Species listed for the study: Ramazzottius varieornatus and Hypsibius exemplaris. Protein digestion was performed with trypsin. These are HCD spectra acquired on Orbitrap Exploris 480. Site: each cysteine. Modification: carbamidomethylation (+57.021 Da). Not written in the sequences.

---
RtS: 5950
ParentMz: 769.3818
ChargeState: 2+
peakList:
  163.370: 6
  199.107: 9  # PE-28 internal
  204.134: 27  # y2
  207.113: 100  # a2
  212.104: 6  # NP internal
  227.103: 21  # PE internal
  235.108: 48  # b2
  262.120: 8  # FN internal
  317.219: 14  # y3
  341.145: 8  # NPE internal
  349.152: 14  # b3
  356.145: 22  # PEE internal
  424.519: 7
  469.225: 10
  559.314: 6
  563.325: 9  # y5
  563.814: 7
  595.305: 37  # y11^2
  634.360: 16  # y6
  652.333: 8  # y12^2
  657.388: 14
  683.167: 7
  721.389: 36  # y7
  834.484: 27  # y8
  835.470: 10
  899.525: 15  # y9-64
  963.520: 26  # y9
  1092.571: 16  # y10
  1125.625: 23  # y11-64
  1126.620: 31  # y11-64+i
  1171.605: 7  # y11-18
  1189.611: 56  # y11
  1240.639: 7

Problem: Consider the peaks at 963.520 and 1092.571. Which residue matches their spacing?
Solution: Taking the difference yields 129.051, in agreement with glutamate (E), residue mass 129.043.

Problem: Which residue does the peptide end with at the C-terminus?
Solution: K, that is, lysine.

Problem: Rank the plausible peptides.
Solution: SFNPEEISAM(ox)VLGK (99%)

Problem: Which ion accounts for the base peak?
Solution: The peak at m/z 207.113 comes from a2, that is, the first 2 residues (SF), charge 1+, minus CO.